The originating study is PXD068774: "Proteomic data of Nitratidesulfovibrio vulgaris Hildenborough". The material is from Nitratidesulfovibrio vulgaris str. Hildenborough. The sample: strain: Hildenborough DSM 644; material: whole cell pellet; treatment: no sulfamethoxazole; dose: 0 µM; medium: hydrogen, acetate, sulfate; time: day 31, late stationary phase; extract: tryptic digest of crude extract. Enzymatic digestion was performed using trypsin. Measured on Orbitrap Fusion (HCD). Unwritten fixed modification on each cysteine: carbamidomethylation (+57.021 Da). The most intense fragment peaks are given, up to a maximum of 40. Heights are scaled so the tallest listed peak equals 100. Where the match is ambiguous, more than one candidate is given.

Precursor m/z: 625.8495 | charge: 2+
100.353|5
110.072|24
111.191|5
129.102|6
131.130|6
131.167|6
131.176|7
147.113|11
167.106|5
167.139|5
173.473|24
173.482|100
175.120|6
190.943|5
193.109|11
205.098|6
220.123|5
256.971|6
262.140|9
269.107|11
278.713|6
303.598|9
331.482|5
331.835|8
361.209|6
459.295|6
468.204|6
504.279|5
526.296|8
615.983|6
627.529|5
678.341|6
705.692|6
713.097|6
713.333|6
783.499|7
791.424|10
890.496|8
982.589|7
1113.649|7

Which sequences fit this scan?
HMQAPLIVVDK (prob. 0.99)

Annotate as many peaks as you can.
| m/z | ion |
|---|---|
| 147.113 | y1 |
| 262.140 | y2 |
| 361.209 | y3 |
| 783.499 | y7 |
| 982.589 | y9 |
| 269.107 | b2 |
| 468.204 | b4 |
| 678.341 | b6 |
| 791.424 | b7 |
| 890.496 | b8 |
| 129.102 | y1-H2O |
| 110.072 | Imm-H |

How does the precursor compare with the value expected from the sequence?
Error in ppm: -0.7 (calculated m/z 625.8499).